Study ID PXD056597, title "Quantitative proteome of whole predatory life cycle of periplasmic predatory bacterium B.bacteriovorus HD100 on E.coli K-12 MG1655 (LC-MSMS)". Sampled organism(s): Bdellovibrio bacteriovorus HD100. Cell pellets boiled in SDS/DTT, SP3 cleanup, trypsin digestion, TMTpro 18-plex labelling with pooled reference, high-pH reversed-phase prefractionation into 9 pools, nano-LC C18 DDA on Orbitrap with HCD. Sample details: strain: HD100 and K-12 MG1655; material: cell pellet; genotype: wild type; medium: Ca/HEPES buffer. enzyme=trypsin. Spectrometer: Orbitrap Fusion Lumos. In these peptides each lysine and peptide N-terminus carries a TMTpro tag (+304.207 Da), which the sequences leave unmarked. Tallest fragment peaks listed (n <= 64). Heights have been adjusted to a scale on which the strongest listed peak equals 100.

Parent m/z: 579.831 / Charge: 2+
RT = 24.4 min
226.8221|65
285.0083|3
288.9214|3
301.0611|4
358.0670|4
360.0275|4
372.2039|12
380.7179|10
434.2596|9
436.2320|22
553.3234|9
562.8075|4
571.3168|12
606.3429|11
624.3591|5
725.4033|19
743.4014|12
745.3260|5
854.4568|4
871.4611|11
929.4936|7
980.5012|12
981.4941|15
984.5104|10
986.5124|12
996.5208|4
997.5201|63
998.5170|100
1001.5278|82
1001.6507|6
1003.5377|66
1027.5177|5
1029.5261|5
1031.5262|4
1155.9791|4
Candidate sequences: {"ETAHQLR": "95%"}
Mods: only the fixed ones
Molecular formula: C43[13C]7H84N14[15N]2O15
Theoretical neutral mass: 1157.6478 Da
Intensity explained: 19%
Bond coverage: 5 of 6
From protein: Ribonuclease G (cafA, Q6MGS1)
Residues: 344-350
Species: Bdellovibrio bacteriovorus
Ions assigned: 372.2039: b4++ | 434.2596: b1 | 436.2320: b5++ | 553.3234: y4 | 571.3168: parent-NH3++ | 606.3429: b3 | 624.3591: y5 | 725.4033: y6 | 743.4014: b4 | 871.4611: b5